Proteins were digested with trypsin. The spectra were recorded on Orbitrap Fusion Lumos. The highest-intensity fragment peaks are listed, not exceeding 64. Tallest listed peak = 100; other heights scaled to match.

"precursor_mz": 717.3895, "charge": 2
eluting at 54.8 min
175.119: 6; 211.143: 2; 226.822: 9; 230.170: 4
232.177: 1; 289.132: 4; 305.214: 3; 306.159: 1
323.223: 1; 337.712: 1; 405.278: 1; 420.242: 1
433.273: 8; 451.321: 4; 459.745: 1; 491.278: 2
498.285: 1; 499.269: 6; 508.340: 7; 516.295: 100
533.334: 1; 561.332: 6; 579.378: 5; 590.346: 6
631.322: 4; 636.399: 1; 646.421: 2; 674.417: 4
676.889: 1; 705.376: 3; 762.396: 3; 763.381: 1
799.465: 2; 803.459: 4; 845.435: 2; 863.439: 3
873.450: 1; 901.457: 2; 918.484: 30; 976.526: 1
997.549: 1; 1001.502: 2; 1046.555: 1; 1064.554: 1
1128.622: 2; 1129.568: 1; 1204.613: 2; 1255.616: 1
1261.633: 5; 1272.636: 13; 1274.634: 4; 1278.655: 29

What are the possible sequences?
[+304.2071]-QQIEDPIMR
Match confidence: almost certain

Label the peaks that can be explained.
175.119 [y1 +R] | 306.159 [y2 +M] | 516.295 [y4 +PI] | 631.322 [y5 +D] | 873.450 [y7 +IE] | 1001.502 [y8 +Q] | 433.273 [b1 +[+304.2071]-Q] | 561.332 [b2 +Q] | 674.417 [b3 +I] | 803.459 [b4 +E] | 918.484 [b5 +D] | 1128.622 [b7 +PI] | 289.132 [y2-NH3] | 498.285 [y4-H2O] | 499.269 [y4-NH3] | 901.457 [b5-NH3] | 405.278 [a1] | 533.334 [a2] | 646.421 [a3] | 211.143 [PI internal] | 305.214 [whole tag]

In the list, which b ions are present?
b1, b2, b3, b4, b5 and b7.